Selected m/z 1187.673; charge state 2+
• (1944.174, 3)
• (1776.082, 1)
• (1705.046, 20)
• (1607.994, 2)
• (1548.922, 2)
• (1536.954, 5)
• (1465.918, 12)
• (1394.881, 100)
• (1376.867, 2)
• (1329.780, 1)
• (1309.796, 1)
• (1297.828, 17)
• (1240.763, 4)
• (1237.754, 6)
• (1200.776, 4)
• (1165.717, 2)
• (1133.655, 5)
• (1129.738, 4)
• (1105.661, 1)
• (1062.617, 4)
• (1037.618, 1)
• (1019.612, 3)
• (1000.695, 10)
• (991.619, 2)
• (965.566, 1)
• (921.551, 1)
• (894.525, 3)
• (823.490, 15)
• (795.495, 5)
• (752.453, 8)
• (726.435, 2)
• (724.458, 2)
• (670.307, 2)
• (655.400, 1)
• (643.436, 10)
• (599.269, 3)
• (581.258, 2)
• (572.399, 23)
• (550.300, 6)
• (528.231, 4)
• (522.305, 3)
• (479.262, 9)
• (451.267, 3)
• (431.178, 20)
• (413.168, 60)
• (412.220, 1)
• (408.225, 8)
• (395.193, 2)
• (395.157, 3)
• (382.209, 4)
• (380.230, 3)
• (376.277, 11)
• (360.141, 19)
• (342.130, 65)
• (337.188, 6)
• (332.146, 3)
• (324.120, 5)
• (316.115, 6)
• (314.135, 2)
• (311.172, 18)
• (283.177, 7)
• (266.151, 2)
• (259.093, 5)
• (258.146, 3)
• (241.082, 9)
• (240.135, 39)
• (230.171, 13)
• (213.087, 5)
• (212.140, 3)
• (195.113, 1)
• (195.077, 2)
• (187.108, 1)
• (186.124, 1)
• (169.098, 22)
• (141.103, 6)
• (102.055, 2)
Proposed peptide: (ac)-SETAPAAPAAAPPAEK(tmt)APVK(tmt) [near certain]
Mods: acetylation on the N-terminus, a TMT 6/10/11-plex tag on K16 and a TMT 6/10/11-plex tag on K20; Calculated monoisotopic mass: 2373.3310 Da; Intensity explained: 86%; Cleavages seen: 17 of 19; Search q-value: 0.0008; Protein: Histone H1.2 (H1-2, P16403); Position in protein: 2-21; Neutral mass: 2373.331 Da
What each peak is: a1+ = 102.055, internal AP-CO = 141.103, internal AP = 169.098, internal PP = 195.113, cleaved tag = 230.171, internal APA = 240.135, b2-H2O+ = 241.082, b2+ = 259.093, internal APP = 266.151, internal APAA = 311.172, a3+ = 332.146, internal PAAP = 337.188, b3-H2O+ = 342.130, b3+ = 360.141, y1+ = 376.277, internal PPAE = 395.193, internal PAAPA = 408.225, b4-H2O+ = 413.168, b4+ = 431.178, internal PAAPAA = 479.262, b5+ = 528.231, y3+ = 572.399, b6-H2O+ = 581.258, b6+ = 599.269, y4+ = 643.436, internal PAEK(tmt) = 655.400, b7+ = 670.307, y10-H2O++ = 724.458, internal PAEK(tmt)A = 726.435, internal PPAEK(tmt) = 752.453, y12-H2O++ = 795.495, internal PPAEK(tmt)A = 823.490, y5+ = 1000.695, y6+ = 1129.738, y7+ = 1200.776, y8+ = 1297.828, y9-H2O+ = 1376.867, y9+ = 1394.881, y10+ = 1465.918, y11+ = 1536.954, y12+ = 1607.994, y13+ = 1705.046, y14+ = 1776.082, y16+ = 1944.174

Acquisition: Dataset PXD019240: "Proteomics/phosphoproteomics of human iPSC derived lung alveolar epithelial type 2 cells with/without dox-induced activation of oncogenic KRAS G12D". Sample: Homo sapiens. Sample conditions: strain: iPSC line with NKX2-1 GFP and SFTPC tdTomato reporters; material: iPSC-derived alveolar epithelial type 2 cells; genotype: doxycycline-inducible KRAS G12D in AAVS1; extract: whole proteome; tmt mix: doxycycline vs vehicle. The digesting enzyme was trypsin. Mass spectrometer: Q Exactive HF-X. Peaks come from MaxQuant's processed lists, in which most multiply charged fragments are given as 1+.